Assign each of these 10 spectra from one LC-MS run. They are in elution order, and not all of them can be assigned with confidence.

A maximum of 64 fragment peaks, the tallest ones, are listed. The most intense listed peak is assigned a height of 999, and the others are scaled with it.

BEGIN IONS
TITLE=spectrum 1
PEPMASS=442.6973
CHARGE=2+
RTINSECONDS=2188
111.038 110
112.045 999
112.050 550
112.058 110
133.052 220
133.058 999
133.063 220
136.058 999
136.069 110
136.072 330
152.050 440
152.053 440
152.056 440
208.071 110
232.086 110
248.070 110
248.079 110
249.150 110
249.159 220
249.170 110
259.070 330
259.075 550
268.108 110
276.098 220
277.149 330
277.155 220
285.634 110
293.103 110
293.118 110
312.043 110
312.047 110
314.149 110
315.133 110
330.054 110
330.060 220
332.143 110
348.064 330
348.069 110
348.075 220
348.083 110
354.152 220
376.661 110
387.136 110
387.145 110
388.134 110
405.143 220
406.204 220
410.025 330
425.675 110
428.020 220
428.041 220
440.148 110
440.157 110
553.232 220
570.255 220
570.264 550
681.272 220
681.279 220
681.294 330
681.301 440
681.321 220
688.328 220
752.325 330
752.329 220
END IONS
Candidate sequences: {"LYEM[+15.9949]QAN": "65%", "another sequence or form": "35%"}
Assigned peaks: y1+ at 133.063 | b2+ at 277.155 | b3+ at 406.204 | b4+ at 553.232 | b5+ at 681.294 | b6+ at 752.329 | y3-H2O+ at 314.149 | y3-NH3+ at 315.133 | b6-CH4SO+ at 688.328 | a2+ at 249.159

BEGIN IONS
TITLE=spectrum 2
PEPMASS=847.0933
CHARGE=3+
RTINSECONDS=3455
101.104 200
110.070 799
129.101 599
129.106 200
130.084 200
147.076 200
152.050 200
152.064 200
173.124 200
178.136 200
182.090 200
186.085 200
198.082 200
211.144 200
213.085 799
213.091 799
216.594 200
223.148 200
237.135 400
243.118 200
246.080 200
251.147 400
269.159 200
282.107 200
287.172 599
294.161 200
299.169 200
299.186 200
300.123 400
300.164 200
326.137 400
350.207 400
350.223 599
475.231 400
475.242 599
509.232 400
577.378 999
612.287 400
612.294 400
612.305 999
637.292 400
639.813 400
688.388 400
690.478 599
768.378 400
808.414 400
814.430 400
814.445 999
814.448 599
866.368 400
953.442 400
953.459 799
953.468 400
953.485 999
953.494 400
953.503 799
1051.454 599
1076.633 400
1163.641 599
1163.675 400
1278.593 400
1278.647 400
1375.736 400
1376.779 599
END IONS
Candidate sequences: {"KVLVHIEEQSPDIGQGVHGMGT[+79.9663]K": "90%"}
Molecular formula: C106H176N31O37PS | Intensity explained: 37% | Organism: Chlamydomonas reinhardtii | Termini: one end was not made by the enzyme
Assigned peaks: y8+ at 866.368 | y10+ at 1051.454 | b5+ at 577.378 | b6+ at 690.478 | b9+ at 1076.633 | b10+ at 1163.641 | b12+ at 1375.736 | y1-NH3+ at 130.084 | y3-H3PO4+ at 287.172 | y5-H3PO4+ at 475.231 | y6-H3PO4+ at 612.294 | y8-H3PO4+ at 768.378 | y10-H3PO4+ at 953.459 | y13-H3PO4+ at 1278.647 | y13-H3PO4++ at 639.813 | b2-NH3+ at 211.144 | precursor-H3PO4+++ at 814.430 | internal GVH at 294.161 | internal SPD at 300.123 | internal LVH at 350.223 | immonium H at 110.070

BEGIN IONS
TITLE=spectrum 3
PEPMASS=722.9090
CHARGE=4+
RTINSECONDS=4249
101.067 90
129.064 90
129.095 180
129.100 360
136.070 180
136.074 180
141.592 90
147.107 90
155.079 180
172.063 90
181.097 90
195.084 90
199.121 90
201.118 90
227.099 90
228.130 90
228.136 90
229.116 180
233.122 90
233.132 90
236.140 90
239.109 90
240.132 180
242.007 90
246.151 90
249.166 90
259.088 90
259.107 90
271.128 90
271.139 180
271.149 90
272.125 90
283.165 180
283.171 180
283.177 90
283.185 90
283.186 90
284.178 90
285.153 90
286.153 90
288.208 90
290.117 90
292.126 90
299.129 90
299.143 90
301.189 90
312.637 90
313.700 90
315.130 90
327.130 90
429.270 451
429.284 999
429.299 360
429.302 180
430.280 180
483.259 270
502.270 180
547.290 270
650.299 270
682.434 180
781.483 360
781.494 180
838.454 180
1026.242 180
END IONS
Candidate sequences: {"VGNLYYQPYSPEQKNILVVGPVPGKK picked at isotope +1": "50%", "VGNLYYQPYSPEQKN[+0.9840]ILVVGPVPGKK": "5%", "another sequence or form": "45%"}
Deamidation and a 13C precursor both add about 1 Da.
Assigned peaks under the best match: y4+ at 429.284 | y7+ at 682.434 | y8+ at 781.494 | b3+ at 271.139 | b5+ at 547.290 | internal PGK at 283.177 | internal PEQK at 483.259 | immonium Y at 136.074

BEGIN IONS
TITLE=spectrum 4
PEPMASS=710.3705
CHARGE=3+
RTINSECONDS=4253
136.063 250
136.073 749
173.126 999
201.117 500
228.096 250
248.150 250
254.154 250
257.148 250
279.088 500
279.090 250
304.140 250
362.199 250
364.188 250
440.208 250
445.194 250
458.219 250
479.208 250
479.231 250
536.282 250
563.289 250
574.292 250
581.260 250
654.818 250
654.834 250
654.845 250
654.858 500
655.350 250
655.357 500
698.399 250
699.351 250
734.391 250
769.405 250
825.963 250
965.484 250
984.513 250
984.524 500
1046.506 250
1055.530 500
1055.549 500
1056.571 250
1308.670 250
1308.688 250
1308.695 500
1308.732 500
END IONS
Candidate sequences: {"SLYDIAGTPGVAADVSHINTK": "90%"}
Molecular formula: C93H149N25O32 | Intensity explained: 26% | Termini: one end was not made by the enzyme
Assigned peaks: y3+ at 362.199 | y9+ at 984.513 | y10+ at 1055.549 | y13+ at 1308.688 | y13++ at 654.845 | y16++ at 769.405 | b3+ at 364.188 | b4+ at 479.208 | b5-H2O+ at 574.292 | a2+ at 173.126 | y13++ isotope at 655.350

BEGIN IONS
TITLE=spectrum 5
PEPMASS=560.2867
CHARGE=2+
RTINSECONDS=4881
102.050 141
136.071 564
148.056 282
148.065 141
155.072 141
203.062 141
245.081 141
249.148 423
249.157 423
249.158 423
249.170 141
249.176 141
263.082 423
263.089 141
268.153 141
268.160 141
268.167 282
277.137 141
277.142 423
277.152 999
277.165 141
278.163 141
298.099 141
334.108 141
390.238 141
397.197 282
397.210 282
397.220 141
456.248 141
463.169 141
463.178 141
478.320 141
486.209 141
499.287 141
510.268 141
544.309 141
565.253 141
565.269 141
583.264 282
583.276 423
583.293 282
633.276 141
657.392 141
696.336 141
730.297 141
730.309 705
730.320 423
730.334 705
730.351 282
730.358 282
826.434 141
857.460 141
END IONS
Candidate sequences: {"LYIPGLEADE": "99%"}
Molecular formula: C51H78N10O18 | Intensity explained: 28% | Organism: Chlamydomonas reinhardtii | Termini: one end was not made by the enzyme
Assigned peaks: y1+ at 148.056 | y2+ at 263.089 | y4+ at 463.169 | y6+ at 633.276 | y7+ at 730.320 | b2+ at 277.152 | b3+ at 390.238 | b5+ at 544.309 | b6+ at 657.392 | b8+ at 857.460 | y2-H2O+ at 245.081 | a2+ at 249.158 | internal PGLEAD at 583.264

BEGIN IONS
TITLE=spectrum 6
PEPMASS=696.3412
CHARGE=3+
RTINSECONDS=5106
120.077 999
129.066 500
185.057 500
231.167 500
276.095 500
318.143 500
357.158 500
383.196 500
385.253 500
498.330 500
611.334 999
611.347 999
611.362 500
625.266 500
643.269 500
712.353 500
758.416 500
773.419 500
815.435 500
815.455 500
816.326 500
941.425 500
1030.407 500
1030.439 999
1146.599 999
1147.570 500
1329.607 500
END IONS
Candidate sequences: {"FM[+15.9949]QGYLGQPSFGFPEPLR": "90%"}
Molecular formula: C98H139N23O26S | Intensity explained: 28% | Organism: Chlamydomonas reinhardtii | Termini: one end was not made by the enzyme
Assigned peaks: y3+ at 385.253 | y5+ at 611.347 | y6+ at 758.416 | y7+ at 815.435 | y10+ at 1146.599 | b8+ at 941.425 | b12+ at 1329.607

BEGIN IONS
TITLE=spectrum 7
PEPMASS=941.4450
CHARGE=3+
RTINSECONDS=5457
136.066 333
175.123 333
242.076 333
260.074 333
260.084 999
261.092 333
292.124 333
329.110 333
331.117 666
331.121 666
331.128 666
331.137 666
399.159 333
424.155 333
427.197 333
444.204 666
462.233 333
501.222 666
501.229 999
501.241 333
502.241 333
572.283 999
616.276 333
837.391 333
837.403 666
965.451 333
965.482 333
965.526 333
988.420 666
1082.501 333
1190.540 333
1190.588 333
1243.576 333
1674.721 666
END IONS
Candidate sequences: {"[+43.0058]-TDALGAYLLTSDADEYDKPFMTGER": "40%", "another sequence or form": "60%"}
Assigned peaks: y4+ at 462.233 | y7+ at 837.391 | y8+ at 965.482 | y10+ at 1243.576 | b2+ at 260.084 | b3+ at 331.128 | b4+ at 444.204 | b5+ at 501.229 | b2-H2O+ at 242.076

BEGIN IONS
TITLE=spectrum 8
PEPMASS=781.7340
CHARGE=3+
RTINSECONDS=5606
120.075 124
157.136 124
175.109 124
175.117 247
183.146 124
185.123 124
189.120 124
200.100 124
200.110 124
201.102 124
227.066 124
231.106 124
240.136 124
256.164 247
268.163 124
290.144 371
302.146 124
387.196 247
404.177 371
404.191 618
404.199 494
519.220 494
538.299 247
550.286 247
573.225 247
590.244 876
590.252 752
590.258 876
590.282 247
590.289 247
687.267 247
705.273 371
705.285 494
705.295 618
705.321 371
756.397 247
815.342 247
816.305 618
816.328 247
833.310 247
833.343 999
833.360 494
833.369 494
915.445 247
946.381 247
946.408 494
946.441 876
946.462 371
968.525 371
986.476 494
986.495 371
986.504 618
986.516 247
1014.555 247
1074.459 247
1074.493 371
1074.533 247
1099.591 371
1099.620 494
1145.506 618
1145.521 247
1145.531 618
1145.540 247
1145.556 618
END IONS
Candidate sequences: {"IAANPAAFTELVAQLQDADNDR": "99%"}
Molecular formula: C100H159N29O36 | Intensity explained: 36% | Organism: Chlamydomonas reinhardtii | Termini: one end was not made by the enzyme
Assigned peaks: y1+ at 175.117 | y2+ at 290.144 | y3+ at 404.191 | y4+ at 519.220 | y5+ at 590.252 | y6+ at 705.285 | y7+ at 833.343 | y8+ at 946.408 | y9+ at 1074.493 | y10+ at 1145.521 | b3+ at 256.164 | b6+ at 538.299 | b8+ at 756.397 | b10+ at 986.495 | b11+ at 1099.591 | y5-NH3+ at 573.225 | y6-H2O+ at 687.267 | y7-H2O+ at 815.342 | y7-NH3+ at 816.305 | a2+ at 157.136 | internal PAA at 240.136

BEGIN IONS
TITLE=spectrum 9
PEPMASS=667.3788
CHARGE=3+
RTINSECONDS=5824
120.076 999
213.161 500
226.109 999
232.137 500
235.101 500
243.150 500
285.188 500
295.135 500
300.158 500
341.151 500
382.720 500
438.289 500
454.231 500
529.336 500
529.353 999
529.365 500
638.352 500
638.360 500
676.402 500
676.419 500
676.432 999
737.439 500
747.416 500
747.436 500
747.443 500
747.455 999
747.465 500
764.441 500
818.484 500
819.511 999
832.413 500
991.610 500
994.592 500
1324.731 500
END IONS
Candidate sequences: {"ALDPQIVISGSTAAFLAIGR": "90%"}
Molecular formula: C90H150N24O27 | Intensity explained: 28% | Organism: Chlamydomonas reinhardtii | Termini: one end was not made by the enzyme
Assigned peaks: y2+ at 232.137 | y5+ at 529.353 | y6+ at 676.419 | y7+ at 747.455 | y8+ at 818.484 | b3+ at 300.158 | b6+ at 638.352 | b14+ at 1324.731 | internal LDPQ at 454.231

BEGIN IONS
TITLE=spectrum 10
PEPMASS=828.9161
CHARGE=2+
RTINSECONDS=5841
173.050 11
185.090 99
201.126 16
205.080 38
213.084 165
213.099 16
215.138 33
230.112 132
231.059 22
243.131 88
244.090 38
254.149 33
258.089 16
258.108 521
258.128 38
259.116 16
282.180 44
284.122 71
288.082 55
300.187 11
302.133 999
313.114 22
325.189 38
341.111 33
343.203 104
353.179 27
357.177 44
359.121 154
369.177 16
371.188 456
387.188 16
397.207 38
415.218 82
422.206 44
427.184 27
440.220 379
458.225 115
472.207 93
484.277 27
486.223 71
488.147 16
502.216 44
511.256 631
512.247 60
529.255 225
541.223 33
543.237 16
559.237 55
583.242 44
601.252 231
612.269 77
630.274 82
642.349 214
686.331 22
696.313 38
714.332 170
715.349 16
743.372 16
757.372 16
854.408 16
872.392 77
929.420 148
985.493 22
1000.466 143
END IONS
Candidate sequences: {"[+43.0058]-DVISAIDDGAIEIPDA": "90%"}
Molecular formula: C70H113N17O29 | Intensity explained: 73%
Assigned peaks: y2+ at 205.080 | y3+ at 302.133 | y4+ at 415.218 | b2+ at 258.108 | b3+ at 371.188 | b4+ at 458.225 | b5+ at 529.255 | b6+ at 642.349 | b7+ at 757.372 | b8+ at 872.392 | b9+ at 929.420 | b10+ at 1000.466 | y3-H2O+ at 284.122 | y4-H2O+ at 397.207 | b3-H2O+ at 353.179 | b4-H2O+ at 440.220 | b5-H2O+ at 511.256 | a2+ at 230.112 | a3+ at 343.203 | internal IE-CO at 215.138 | internal DD at 231.059 | internal IE at 243.131 | internal DGA at 244.090 | internal DDG at 288.082 | internal DGAI at 357.177 | internal DDGA at 359.121 | internal SAID at 387.188

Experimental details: The origin of the sample is Chlamydomonas reinhardtii. Cell lysis, methanol-chloroform precipitation, trypsin digestion, C18 cleanup, Fe-IMAC phosphopeptide enrichment, nanoUPLC C18 separation, TripleTOF 5600, label-free. Protease for the digest: trypsin. Measurements were performed with TripleTOF 5600 as the instrument.